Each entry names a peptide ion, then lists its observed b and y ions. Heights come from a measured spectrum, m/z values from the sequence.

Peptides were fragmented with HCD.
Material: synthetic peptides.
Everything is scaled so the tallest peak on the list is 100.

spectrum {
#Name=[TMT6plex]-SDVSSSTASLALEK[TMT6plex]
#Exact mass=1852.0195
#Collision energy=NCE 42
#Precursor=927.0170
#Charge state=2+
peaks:
317.202   13% (b1)
376.276   38% (y1)
432.229   100% (b2)
505.318   17% (y2)
531.298   20% (b3)
618.330   12% (b4)
618.402   7% (y3)
689.440   11% (y4)
705.362   10% (b5)
792.394   7% (b6)
802.524   4% (y5)
889.556   4% (y6)
893.441   7% (b7)
960.593   2% (y7)
964.478   8% (b8)
1051.510   10% (b9)
1164.595   3% (b10)
1235.632   3% (b11)
}

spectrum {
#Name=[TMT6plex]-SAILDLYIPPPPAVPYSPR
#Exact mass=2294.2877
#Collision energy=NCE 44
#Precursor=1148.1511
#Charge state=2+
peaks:
175.119   7% (y1)
272.172   7% (y2)
317.202   33% (b1)
359.204   3% (y3)
388.239   61% (b2)
501.323   36% (b3)
589.322   1% (y11(2+))
614.407   14% (b4)
619.320   14% (y5)
718.388   3% (y6)
729.434   100% (b5)
789.425   2% (y7)
842.518   17% (b6)
886.478   5% (y8)
983.531   6% (y9)
1005.582   5% (b7)
1080.584   6% (y10)
1177.636   15% (y11)
1290.720   2% (y12)
1566.868   1% (y14)
}

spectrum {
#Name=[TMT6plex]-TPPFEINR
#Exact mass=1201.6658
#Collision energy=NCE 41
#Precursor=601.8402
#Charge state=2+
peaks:
175.119   41% (y1)
289.162   9% (y2)
331.218   66% (b1)
388.208   11% (y6(2+))
402.246   30% (y3)
428.271   4% (b2)
436.735   13% (y7(2+))
531.289   9% (y4)
672.392   20% (b4)
678.357   13% (y5)
775.410   41% (y6)
801.434   35% (b5)
872.462   100% (y7)
914.518   2% (b6)
}

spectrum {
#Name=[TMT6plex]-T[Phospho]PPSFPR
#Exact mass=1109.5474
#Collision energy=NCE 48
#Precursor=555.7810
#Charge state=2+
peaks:
175.119   61% (y1)
272.172   80% (y2)
302.166   4% (y5(2+))
350.692   6% (y6(2+))
411.184   39% (b1)
419.240   18% (y3)
506.272   23% (y4)
603.325   100% (y5)
700.378   88% (y6)
}